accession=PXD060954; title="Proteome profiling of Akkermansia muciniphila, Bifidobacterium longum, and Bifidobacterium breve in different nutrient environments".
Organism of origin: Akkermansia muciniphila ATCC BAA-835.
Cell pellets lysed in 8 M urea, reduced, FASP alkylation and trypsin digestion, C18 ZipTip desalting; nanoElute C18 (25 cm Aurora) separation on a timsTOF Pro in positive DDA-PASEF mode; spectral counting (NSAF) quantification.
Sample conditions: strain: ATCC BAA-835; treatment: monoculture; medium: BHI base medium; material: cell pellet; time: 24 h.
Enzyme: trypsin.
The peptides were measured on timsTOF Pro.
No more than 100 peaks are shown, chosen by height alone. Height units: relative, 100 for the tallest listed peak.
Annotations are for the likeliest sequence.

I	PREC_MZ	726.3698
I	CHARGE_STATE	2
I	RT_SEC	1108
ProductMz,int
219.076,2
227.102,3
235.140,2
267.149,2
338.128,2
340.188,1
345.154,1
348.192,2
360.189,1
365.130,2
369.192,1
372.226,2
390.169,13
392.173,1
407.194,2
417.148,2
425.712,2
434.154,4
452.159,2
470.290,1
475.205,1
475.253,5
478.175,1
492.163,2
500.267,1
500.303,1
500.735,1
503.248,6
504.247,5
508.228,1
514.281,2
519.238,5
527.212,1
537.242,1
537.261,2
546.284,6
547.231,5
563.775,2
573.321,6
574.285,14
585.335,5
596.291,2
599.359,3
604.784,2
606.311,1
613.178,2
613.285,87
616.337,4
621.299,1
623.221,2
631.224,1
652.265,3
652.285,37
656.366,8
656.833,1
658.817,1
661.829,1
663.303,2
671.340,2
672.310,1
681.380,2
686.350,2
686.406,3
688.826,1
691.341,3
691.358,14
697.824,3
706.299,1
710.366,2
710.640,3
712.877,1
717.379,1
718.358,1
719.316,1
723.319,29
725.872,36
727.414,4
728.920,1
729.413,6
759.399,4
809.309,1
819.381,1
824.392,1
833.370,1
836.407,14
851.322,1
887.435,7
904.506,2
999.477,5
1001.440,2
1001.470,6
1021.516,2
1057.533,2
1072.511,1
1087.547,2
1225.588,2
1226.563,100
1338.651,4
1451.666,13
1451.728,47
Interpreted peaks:
340.188  IPE internal
348.192  YLA internal
478.175  PC(cam)GY internal
503.248  IPEY internal
574.285  PEYLA internal
604.784  y10-NH3 2+
613.285  y10 2+
616.337  b5
652.285  y5
671.340  PEYLAP internal
706.299  y6-NH3
717.379  precursor-H2O 2+
723.319  y6
729.413  b6
819.381  y7-NH3
836.407  y7
999.477  y8
1057.533  b9
1225.588  y10
1338.651  y11
1451.728  precursor
Peptide matches:
- LIPEYLAPC(cam)GYR (confidence 0.99)
PTMs: carbamidomethylation on C9 | Elemental formula: C67H102N16O18S | Monoisotopic mass: 1450.7279 Da | Precursor error: -1.9 ppm | Backbone bonds with an ion: 7 of 11 | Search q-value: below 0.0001 | Protein: Sulfatase (Amuc_1182, B2URC2) | Residues: 119-130 | Order not fixed by the main ion series: P3-E4, P8-C9, G10-R12